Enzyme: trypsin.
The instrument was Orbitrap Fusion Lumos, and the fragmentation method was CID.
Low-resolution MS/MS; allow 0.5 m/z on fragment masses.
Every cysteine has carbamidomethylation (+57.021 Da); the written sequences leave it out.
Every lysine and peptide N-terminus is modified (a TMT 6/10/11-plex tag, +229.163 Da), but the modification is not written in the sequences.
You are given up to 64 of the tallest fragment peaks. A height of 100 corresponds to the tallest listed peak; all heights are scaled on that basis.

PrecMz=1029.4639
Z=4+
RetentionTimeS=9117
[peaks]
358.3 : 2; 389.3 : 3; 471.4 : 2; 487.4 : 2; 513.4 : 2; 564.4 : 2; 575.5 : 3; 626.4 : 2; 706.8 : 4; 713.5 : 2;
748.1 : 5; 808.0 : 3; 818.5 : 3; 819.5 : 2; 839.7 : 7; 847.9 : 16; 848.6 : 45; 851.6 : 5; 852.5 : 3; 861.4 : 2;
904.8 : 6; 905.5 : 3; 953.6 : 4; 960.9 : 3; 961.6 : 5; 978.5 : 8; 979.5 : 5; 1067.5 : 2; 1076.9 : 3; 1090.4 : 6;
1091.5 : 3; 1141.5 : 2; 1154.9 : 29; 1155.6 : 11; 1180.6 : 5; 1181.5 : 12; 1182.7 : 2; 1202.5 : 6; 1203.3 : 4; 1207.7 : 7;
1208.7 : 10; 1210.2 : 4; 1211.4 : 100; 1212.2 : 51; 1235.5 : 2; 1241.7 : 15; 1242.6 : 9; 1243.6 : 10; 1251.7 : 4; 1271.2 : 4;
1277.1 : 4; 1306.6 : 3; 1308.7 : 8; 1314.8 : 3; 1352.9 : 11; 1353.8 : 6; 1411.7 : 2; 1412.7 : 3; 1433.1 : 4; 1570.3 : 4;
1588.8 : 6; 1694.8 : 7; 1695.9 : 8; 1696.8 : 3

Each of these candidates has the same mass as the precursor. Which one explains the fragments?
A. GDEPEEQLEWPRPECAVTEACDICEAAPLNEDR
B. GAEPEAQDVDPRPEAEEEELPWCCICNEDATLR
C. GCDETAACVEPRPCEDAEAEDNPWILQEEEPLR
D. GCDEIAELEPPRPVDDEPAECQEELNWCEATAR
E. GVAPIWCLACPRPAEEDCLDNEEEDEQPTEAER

(B)

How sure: confident, 99%
Identified fragments:
y3: 389.3
y5: 575.5
y7: 818.5
y8: 978.5
y10: 1251.7
y10 2+: 626.4
y11: 1411.7
y13: 1694.8
y13 2+: 847.9
b2: 358.3
b3: 487.4
b5: 713.5
b10: 1241.7
b12 2+: 748.1
b19 2+: 1154.9
b20 2+: 1211.4
b22 2+: 1352.9
y8 isotope: 979.5
b10 isotope: 1242.6
y13 isotope: 1695.9